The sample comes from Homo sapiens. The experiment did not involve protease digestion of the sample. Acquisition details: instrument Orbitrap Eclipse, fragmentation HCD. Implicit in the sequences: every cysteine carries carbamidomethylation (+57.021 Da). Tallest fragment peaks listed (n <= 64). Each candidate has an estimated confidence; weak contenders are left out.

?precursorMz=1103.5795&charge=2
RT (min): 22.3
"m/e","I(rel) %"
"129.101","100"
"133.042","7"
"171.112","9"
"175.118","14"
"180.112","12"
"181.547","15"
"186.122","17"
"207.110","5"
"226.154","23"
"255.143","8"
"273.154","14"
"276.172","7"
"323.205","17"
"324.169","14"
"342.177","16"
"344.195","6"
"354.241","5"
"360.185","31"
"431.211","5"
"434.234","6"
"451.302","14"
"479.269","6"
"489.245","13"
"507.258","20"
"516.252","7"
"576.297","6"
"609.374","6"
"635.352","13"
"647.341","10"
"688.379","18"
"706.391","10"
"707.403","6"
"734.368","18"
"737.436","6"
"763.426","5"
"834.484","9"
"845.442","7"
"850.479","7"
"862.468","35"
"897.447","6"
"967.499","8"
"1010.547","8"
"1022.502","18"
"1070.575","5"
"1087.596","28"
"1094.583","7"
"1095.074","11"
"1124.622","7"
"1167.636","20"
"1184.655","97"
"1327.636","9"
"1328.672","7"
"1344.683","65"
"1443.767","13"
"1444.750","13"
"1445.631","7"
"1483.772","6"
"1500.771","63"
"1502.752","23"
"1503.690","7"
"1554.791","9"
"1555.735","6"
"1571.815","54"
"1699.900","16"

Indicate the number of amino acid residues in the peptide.
Residues: 20.

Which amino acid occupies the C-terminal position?
The residue is arginine (R).

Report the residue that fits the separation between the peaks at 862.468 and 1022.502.
Gap: 160.034 | Match: cysteine (C) with carbamidomethylation | Residue mass: 160.031

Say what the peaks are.
y_1 (175.12), y_4 (576.30), y_5 (647.34), y_6 (734.37), y_9 (1087.60), y_10 (1184.66), y_12 (1443.77), y_13 (1500.77), y_14 (1571.82), y_15 (1699.90), y_17 2+ (967.50), b_3 (273.15), b_4 (360.19), b_5 (507.26), b_6 (635.35), b_7 (706.39), b_9 (862.47), b_10 (1022.50), b_13 (1344.68), y_3-NH3 (431.21), y_9-NH3 (1070.58), y_10-NH3 (1167.64), y_11-NH3 (1327.64), y_13-NH3 (1483.77), y_14-NH3 (1554.79), b_3-H2O (255.14), b_4-H2O (342.18), b_5-H2O (489.25), b_7-H2O (688.38), b_9-NH3 (845.44), a_9 (834.48), parent-H2O 2+ (1094.58), parent-NH3 2+ (1095.07), internal-GK (186.12), internal-PK (226.15), internal-FK (276.17), internal-PPK (323.21), internal-PPKK (451.30), internal-PPKKSA (609.37), immonium C(cam) (133.04)

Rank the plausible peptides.
SGKSFKAGVCPPKKSAQCLR
Posterior probability: 0.99

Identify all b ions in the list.
b3, b4, b5, b6, b7, b9, b10 and b13.